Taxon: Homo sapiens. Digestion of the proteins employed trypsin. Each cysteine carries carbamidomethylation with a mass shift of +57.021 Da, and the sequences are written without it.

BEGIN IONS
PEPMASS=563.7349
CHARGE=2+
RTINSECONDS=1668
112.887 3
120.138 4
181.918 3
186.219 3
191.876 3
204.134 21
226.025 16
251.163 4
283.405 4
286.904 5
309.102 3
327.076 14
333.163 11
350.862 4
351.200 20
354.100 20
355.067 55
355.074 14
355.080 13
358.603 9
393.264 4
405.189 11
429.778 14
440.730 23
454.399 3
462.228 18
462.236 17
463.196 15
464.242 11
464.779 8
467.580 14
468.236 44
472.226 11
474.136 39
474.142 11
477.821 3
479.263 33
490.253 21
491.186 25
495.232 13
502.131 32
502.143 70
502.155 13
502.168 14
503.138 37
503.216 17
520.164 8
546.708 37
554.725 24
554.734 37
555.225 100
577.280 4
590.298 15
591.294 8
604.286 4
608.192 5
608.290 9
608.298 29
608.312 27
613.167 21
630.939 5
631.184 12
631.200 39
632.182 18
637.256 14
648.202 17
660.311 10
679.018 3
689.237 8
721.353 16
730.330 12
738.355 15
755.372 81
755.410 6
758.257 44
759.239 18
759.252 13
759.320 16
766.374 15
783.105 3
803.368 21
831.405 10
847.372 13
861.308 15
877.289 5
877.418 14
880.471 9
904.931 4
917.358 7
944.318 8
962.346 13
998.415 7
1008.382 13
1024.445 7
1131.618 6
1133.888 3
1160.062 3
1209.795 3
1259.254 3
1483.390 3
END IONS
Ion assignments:
- 204.134: y2
- 351.200: y3
- 479.263: y4
- 608.298: y5
- 755.372: y6
- 998.415: y7
- 648.202: b4
- 462.236: y4-NH3
- 590.298: y5-H2O
- 738.355: y6-NH3
- 491.186: y7-NH3^2
- 355.067: b2-NH3
- 502.143: b3-NH3
- 631.184: b4-NH3
- 758.257: b5-H2O
- 759.239: b5-NH3
- 962.346: b7-H2O
- 554.725: prec-H2O^2
- 555.225: prec-NH3^2
Best hit: QY[+79.9663]FEQFGK - 99%
PTMs: phosphorylation on Y2
Elemental formula: C50H68N11O17P
Theoretical neutral mass: 1125.4532 Da
Cleavages seen: 6 of 7
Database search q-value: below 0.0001